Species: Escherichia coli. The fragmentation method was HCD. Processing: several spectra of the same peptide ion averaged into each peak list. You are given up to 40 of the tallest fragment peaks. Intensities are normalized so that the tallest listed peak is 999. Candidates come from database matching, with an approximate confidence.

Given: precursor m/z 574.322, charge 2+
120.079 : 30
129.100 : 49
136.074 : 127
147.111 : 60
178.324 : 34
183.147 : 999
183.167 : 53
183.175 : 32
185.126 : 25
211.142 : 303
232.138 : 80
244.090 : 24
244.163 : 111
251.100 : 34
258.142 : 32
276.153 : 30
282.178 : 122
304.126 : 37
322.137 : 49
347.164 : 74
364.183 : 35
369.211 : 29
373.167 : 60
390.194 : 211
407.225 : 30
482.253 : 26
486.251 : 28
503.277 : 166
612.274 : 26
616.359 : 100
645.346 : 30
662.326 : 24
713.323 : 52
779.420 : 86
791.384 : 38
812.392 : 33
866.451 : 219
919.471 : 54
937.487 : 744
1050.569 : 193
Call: PIASYLLNEK (prob. 99%)
PTMs: none
Elemental formula: C53H86N12O16
Monoisotopic mass: 1146.6285 Da
Cleavages seen: 9 of 9
Species: Escherichia coli
Peak annotations: 129.100: y1-H2O, 136.074: imm Y, 147.111: y1, 183.147: a2, 185.126: int(IA), 211.142: b2, 244.090: int(NE), 251.100: int(SY), 258.142: y2-H2O, 276.153: y2, 282.178: b3, 304.126: int(ASY-H2O), 322.137: int(ASY), 364.183: int(SYL), 369.211: b4, 373.167: y3-NH3, 390.194: y3, 486.251: y4-NH3, 503.277: y4, 616.359: y5, 645.346: b6, 779.420: y6, 866.451: y7, 919.471: y8-H2O, 937.487: y8, 1050.569: y9